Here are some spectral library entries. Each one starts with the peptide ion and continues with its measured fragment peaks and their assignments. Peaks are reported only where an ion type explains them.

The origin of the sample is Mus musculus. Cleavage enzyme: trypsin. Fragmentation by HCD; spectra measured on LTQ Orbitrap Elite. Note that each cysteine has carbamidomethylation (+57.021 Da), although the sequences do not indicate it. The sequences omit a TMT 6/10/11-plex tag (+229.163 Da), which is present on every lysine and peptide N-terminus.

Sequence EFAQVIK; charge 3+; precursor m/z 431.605
101.070  8.92 "imm. Q", 120.080  9.92 "imm. F", 230.171  34.52 "whole tag", 331.218  12.54 "a1", 359.213  54.00 "b1"
376.276  100.00 "y1", 478.286  20.02 "a2", 489.361  61.62 "y2", 506.281  77.54 "b2", 549.323  15.09 "a3"
577.317  54.25 "b3", 588.431  14.97 "y3", 677.382  17.96 "a4", 705.378  34.11 "b4"
Conf.: high

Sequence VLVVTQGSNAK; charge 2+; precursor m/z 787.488
230.170  100.00 "whole tag", 259.104  5.88 "internal GSN", 301.243  25.44 "a1", 329.239  42.20 "b1", 376.276  23.39 "y1"
414.329  4.87 "a2", 442.322  47.85 "b2", 447.312  4.98 "y2", 513.397  4.72 "a3", 541.391  27.65 "b3"
561.354  6.02 "y3", 640.457  9.41 "b4", 648.382  6.19 "y4", 705.409  11.68 "y5", 816.441  5.62 "y6-NH3"
934.518  10.01 "y7", 1033.587  6.74 "y8"
Conf.: high

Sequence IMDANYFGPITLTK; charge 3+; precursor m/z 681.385
120.081  52.02 "imm. F", 136.076  57.78 "imm. Y", 155.081  23.92 "internal GP", 183.150  54.38 "internal PI-CO", 211.144  14.95 "internal PI"
230.171  79.72 "whole tag", 315.257  15.56 "a1", 343.254  24.03 "b1", 376.276  73.38 "y1", 477.323  73.87 "y2"
561.324  22.67 "a3", 589.322  45.08 "b3", 590.410  32.01 "y3", 691.448  55.12 "y4", 746.408  18.50 "a5"
774.401  100.00 "b5", 909.473  25.30 "a6", 937.465  43.11 "b6", 958.613  10.15 "y7", 1084.533  12.08 "b7"
1141.549  26.75 "b8"
Conf.: high